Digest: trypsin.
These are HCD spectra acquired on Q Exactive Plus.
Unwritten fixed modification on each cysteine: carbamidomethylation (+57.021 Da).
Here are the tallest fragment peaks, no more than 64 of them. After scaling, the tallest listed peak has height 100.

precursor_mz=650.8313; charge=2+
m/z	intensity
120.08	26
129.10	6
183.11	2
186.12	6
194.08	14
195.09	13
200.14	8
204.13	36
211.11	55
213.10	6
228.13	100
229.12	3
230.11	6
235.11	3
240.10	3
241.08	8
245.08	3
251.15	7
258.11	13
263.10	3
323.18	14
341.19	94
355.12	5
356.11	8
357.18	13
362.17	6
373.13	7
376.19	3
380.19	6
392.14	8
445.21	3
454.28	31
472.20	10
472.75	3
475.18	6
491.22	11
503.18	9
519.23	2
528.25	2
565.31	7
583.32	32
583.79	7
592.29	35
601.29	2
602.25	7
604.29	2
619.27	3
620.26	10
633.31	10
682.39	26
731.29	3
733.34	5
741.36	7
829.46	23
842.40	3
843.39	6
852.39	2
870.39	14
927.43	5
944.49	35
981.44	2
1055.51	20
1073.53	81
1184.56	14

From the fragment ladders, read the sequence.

For the precursor at m/z 650.8313 in charge state 2+, the neutral mass is 1299.648 Da.

y ladder (C-terminus first), start = water + proton (19.018):
y2 204.13: +185.11 = a gap, perhaps G + K
y3 341.19: +137.06 = H
y4 454.28: +113.09 = L/I
y5 583.32: +129.04 = E
y6 682.39: +99.07 = V
y7 829.46: +147.07 = F
y8 944.49: +115.03 = D
y9 1073.53: +129.04 = E
Gap from the last y ion to MH+: 227.13 = a gap, perhaps A + R, or L/I + N, or Q + V

b-ion ladder, read starting at the N-terminus, from a single proton (1.007):
b2 228.13: +227.12 = a gap, perhaps A + R, or L/I + N, or Q + V
b3 357.18: +129.05 = E
b4 472.20: +115.02 = D
b5 619.27: +147.07 = F

Putting the steps together: <gap 227.12>EDFVELH<gap 185.11>. This is not a full sequence. Any L could be I.

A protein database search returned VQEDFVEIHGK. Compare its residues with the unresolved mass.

227.12 Da is VQ, whose residues add up to 227.127.
185.11 Da is GK, whose residues add up to 185.116.
Whole peptide: calculated 1299.646 Da, measured 1299.648.

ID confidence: 99%
Ions assigned: 204.13 (y2), 341.19 (y3), 454.28 (y4), 583.32 (y5), 682.39 (y6), 829.46 (y7), 944.49 (y8), 472.75 (y8++), 1073.53 (y9), 601.29 (y10++), 228.13 (b2), 357.18 (b3), 472.20 (b4), 619.27 (b5), 129.10 (y1-H2O), 186.12 (y2-H2O), 323.18 (y3-H2O), 565.31 (y5-H2O), 1055.51 (y9-H2O), 1184.56 (y10-NH3), 592.29 (y10-H2O++), 211.11 (b2-NH3), 602.25 (b5-NH3), 200.14 (a2), 195.09 (internal HG), 229.12 (internal VE), 230.11 (internal QE-CO), 235.11 (internal DF-CO), 240.10 (internal QE-H2O), 245.08 (internal ED), 251.15 (internal IH), 258.11 (internal QE), 263.10 (internal DF), 355.12 (internal QED-H2O), 362.17 (internal DFV), 373.13 (internal QED), 376.19 (internal FVE), 380.19 (internal EIH), 392.14 (internal EDF), 491.22 (internal EDFV), 120.08 (F immonium)